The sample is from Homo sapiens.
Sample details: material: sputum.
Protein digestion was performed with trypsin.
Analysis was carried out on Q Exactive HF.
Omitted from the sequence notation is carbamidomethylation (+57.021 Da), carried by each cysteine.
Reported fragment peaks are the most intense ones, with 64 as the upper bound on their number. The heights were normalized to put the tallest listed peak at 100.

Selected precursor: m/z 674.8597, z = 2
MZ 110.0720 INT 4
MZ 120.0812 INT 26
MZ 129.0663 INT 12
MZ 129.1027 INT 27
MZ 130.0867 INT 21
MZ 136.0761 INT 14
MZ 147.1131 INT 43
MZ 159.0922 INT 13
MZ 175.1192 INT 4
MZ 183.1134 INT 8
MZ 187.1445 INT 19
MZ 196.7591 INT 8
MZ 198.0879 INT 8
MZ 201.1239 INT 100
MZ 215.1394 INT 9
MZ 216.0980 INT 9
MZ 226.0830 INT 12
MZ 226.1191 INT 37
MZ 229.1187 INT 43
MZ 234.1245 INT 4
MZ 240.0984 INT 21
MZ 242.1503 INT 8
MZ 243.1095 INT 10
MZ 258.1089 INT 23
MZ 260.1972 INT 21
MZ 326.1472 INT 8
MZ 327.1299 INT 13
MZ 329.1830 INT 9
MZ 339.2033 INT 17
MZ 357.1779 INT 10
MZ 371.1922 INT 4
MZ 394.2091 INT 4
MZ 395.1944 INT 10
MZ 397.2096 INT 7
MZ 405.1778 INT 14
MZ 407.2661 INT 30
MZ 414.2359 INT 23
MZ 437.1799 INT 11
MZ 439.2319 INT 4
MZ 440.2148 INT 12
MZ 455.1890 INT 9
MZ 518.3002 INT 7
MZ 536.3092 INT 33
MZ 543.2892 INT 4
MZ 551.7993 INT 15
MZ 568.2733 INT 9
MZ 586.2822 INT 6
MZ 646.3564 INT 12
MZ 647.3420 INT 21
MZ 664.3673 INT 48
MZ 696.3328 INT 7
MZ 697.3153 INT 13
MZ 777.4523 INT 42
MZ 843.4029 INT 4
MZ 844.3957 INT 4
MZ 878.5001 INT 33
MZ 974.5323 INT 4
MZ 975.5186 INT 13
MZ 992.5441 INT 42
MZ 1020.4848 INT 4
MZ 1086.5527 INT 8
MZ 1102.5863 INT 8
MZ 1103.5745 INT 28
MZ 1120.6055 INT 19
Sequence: VEQNTLQEFLK
Estimated confidence: 99%
Formula: C60H97N15O20 | Mass error: +1.0 ppm | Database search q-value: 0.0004 | Protein: SH3 domain-binding glutamic acid-rich-like protein 3 (SH3BGRL3, Q9H299) | Taxon: Homo sapiens | Cleavage: one end was not made by the enzyme
Peak assignments: imm F 120.0812 | y1-H2O 129.1027 | y1-NH3 130.0867 | y1 147.1131 | internal TL-CO 187.1445 | internal NT-H2O 198.0879 | a2 201.1239 | internal TL 215.1394 | internal NT 216.0980 | b2 229.1187 | internal EQ-H2O 240.0984 | internal LQ 242.1503 | internal QN 243.1095 | internal EQ 258.1089 | y2 260.1972 | a3 329.1830 | b3 357.1779 | internal LQE 371.1922 | internal QEF 405.1778 | y3 407.2661 | y4-H2O 518.3002 | y4 536.3092 | y9-H2O++ 551.7993 | y5-H2O 646.3564 | y5-NH3 647.3420 | y5 664.3673 | y6 777.4523 | y7 878.5001 | y8-H2O 974.5323 | y8-NH3 975.5186 | y8 992.5441 | y9-H2O 1102.5863 | y9-NH3 1103.5745 | y9 1120.6055